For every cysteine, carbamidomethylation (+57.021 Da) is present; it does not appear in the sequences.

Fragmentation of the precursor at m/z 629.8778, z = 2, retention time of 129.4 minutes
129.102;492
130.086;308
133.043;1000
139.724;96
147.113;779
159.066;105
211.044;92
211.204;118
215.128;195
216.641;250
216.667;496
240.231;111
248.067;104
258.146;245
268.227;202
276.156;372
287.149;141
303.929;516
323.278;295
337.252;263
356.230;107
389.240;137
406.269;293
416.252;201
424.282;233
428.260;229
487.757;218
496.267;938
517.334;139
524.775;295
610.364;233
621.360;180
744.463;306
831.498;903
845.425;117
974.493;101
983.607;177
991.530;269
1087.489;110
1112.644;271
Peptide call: (+210.20)-GCSLNKLEK
Confidence in the match: highly likely
Not ruled out: n/a
PTMs: myristoylation on the N-terminus
Molecular formula: C57H103N13O16S
Precursor error: +3.5 ppm
Share of listed intensity explained: 68%
Cleavages seen: 7 of 8
Protein match: Raftlin (Rftn1, Q6A0D4)
Position in protein: 2-10
Precursor neutral mass: 1257.741 Da
Fragment ions:
147.113,y1
276.156,y2
389.240,y3
517.334,y4
744.463,y6
831.498,y7
416.252,y7²⁺
991.530,y8
496.267,y8²⁺
268.227,b1
428.260,b2
983.607,b7
1112.644,b8
129.102,y1-H2O
130.086,y1-NH3
258.146,y2-H2O
974.493,y8-NH3
487.757,y8-NH3²⁺
610.364,b4-H2O
240.231,a1
621.360,parent-NH3²⁺
356.230,internal LNK
133.043,imm(C(cam))

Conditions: Organism(s): Mus musculus. Experimental condition: genotype: wild type; health: healthy. The proteins had been digested by trypsin. Note that the data were acquired on Q Exactive HF-X with HCD fragmentation.